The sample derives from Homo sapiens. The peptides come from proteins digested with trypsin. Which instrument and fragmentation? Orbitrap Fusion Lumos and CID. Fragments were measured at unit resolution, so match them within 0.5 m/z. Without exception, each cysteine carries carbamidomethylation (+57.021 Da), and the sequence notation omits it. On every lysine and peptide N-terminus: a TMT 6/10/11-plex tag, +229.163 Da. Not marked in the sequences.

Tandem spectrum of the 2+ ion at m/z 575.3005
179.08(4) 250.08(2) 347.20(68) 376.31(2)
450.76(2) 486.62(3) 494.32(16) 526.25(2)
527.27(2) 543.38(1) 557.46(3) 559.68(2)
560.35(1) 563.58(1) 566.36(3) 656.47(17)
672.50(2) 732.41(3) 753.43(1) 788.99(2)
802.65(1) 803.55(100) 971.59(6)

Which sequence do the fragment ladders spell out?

At charge 2+, a precursor m/z of 575.3005 gives a neutral mass of 1148.586 Da.

In the y series, reading runs from the C-terminus and begins at water plus a proton (19.018):
y1 179.08: +160.06 = C(+57.02)
y2 250.08: +71.00 = A
y3 347.20: +97.12 = P
y4 494.32: +147.12 = F
From the last y ion up to MH+: 655.27 = a gap that this step does not resolve

From the N-terminus, the b series, with one proton (1.007) as its origin:
b? 543.38: +542.37 = a gap that this step does not resolve
b? 656.47: +113.09 = L/I
b? 803.55: +147.08 = F
b? 971.59: +168.04 = possibly A + P (order not shown)
Spacing between the final b ion and MH+ minus water: 159.99 = C(+57.02)

Sequence with mass gaps: <gap 542.37>LFPAC. L stands for leucine or isoleucine, which have the same mass.

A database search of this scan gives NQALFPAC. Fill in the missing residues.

The gap of 542.37 is [TMT6plex]-NQA, calculated 542.302.
Calculated mass 1148.585 Da; observed 1148.586 Da.

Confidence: very high, 99%
Interpreted peaks: y1 (179.08), y2 (250.08), y3 (347.20), y4 (494.32), b3 (543.38), b4 (656.47), b5 (803.55), b7 (971.59), b3-NH3 (526.25), parent-H2O++ (566.36)